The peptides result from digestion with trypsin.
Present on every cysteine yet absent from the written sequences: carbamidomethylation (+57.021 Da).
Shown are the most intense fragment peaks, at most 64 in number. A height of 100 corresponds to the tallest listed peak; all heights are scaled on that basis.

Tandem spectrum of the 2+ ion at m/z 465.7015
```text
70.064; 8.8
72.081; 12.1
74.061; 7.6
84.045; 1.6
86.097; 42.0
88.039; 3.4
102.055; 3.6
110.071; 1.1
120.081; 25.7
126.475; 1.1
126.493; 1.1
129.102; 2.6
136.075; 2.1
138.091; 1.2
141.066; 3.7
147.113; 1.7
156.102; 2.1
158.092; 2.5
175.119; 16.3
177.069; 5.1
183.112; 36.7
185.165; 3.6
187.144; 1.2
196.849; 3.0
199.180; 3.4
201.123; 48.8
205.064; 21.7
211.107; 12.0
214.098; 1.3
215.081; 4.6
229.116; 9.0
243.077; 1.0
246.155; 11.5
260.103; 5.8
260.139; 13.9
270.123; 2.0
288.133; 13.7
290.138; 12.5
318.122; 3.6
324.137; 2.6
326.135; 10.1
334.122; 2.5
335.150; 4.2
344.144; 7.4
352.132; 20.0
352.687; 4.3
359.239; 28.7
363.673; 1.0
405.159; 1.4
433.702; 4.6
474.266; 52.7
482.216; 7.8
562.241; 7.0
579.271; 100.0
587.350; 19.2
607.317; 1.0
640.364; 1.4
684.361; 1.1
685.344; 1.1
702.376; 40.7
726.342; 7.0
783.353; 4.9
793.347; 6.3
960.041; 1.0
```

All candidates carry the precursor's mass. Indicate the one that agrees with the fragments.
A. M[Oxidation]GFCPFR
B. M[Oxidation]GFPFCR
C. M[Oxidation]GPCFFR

Candidate B. Counting the matched b and y ions gives 8 for A, 10 for B and 5 for C.

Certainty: 0.99
Explained peaks: [(70.064, "imm P"), (120.081, "imm F"), (141.066, "b2-64"), (158.092, "y1-17"), (175.119, "y1"), (177.069, "a2"), (205.064, "b2"), (288.133, "b3-64"), (290.138, "y4(2+)"), (318.122, "y2-17"), (324.137, "a3"), (334.122, "b3-18"), (335.150, "y2"), (352.132, "b3"), (363.673, "y5(2+)"), (405.159, "int. PFC"), (433.702, "precursor-64(2+)"), (482.216, "y3"), (562.241, "y4-17"), (579.271, "y4"), (726.342, "y5"), (783.353, "y6")]
Likely also present: EVDLDLAR/2 at m/z 465.75, with b2 229.116, y2 246.155, b3 344.144, y3 359.239, y4 474.266, y5 587.350, b6 685.344, y6 702.376